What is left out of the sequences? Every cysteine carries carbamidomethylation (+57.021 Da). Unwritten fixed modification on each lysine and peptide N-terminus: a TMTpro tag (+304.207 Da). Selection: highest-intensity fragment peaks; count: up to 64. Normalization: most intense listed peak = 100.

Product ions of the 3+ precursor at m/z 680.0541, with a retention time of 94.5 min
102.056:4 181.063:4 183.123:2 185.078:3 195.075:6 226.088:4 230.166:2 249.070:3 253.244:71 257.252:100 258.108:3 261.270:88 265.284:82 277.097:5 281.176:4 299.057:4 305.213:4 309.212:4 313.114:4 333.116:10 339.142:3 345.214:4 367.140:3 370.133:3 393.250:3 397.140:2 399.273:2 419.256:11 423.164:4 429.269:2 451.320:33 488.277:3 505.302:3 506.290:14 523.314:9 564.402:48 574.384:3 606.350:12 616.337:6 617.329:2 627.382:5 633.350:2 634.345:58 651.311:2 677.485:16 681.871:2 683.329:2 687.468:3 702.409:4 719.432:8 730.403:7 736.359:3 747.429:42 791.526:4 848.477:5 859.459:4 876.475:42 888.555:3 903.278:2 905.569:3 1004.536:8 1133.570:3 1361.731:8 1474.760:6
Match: NSQLEQENNLLK
Probability: 99%
Other possibilities: none close
Monoisotopic mass: 2037.1352 Da
Precursor mass error: +2.6 ppm
Explained intensity: 41%
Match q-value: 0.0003
Precursor neutral mass: 2037.140 Da
Fragment annotation: {"634.345": "b3", "564.402": "y2", "747.429": "b4", "876.475": "b5", "451.320": "y1", "677.485": "y3", "506.290": "b2", "606.350": "a3", "419.256": "b1", "719.432": "a4", "1004.536": "b6", "730.403": "b4-NH3", "616.337": "b3-H2O", "848.477": "a5", "102.056": "E immonium", "305.213": "whole tag", "791.526": "y4", "905.569": "y5", "488.277": "b2-H2O", "1133.570": "b7", "888.555": "y5-NH3"}

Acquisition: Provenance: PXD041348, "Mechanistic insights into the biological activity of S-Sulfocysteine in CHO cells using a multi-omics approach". Biological source: Cricetulus griseus. Experimental condition: run type: fraction series; strain: CHO-K1 GS; material: cells; extract: tryptic peptides, high pH reversed-phase fraction; fraction: fraction 2. Protein digestion was performed with trypsin. Note that the instrument was timsTOF Pro.